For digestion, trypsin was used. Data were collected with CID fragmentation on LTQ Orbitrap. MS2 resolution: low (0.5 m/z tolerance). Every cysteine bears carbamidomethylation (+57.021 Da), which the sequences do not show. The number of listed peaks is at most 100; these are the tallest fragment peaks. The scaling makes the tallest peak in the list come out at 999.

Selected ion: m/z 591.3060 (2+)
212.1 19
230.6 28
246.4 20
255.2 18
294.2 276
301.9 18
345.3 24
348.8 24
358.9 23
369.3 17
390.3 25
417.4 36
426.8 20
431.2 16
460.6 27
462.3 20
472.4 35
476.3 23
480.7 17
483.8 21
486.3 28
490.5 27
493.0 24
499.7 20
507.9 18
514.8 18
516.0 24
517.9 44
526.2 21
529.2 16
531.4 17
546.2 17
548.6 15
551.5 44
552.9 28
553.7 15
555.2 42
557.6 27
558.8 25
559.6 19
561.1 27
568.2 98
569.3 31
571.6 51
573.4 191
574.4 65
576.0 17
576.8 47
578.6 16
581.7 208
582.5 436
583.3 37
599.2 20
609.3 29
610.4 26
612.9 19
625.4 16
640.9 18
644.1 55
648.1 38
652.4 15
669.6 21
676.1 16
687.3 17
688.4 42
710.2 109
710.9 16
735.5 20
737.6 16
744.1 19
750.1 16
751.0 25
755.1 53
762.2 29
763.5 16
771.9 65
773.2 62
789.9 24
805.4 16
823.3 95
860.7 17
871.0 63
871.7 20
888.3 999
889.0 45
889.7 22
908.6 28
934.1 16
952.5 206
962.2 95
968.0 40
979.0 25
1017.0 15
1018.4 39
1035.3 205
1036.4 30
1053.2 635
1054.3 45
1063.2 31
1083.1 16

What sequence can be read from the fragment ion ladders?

Converting the precursor at m/z 591.3060 (2+) to neutral mass gives 1180.597 Da.

y ions, from the C-terminus, starting at water plus a proton (19.018):
y2 294.2: +275.2 = possibly C(+57.02) + D, or F + K/Q, or K/Q + M(+15.99) (order not shown)
y 710.2: +416.0 = residues not identified by this step
y 823.3: +113.1 = L/I
y 952.5: +129.2 = E
y 1053.2: +100.7 = T
MH+ minus the last y ion: 128.4 = K/Q

b ions in order from the N-terminus, measured from a proton (1.007):
b 573.4: +572.4 = residues not identified by this step
b 644.1: +70.7 = A
b 773.2: +129.1 = E
b 888.3: +115.1 = D
b 1035.3: +147.0 = F
Gap from the last b ion to MH+ - H2O: 128.3 = K/Q

Between the cleavages of b 573.4 and y 710.2, by the precursor mass: 101.0 = T

The sequence assigned to this spectrum is KTELTAEDFK, and its computed mass is 1180.598 Da. The steps do not tell L from I or K from Q, so the letters chosen there are not shown by the ladders.

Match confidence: very strong, 99%
Assigned peaks: 294.2 (y2), 710.2 (y6), 823.3 (y7), 952.5 (y8), 1053.2 (y9), 573.4 (b5), 644.1 (b6), 773.2 (b7), 888.3 (b8), 1035.3 (b9), 555.2 (b5-H2O), 1018.4 (b9-NH3), 582.5 (p-H2O++), 574.4 (b5 iso1), 1054.3 (y9 iso1)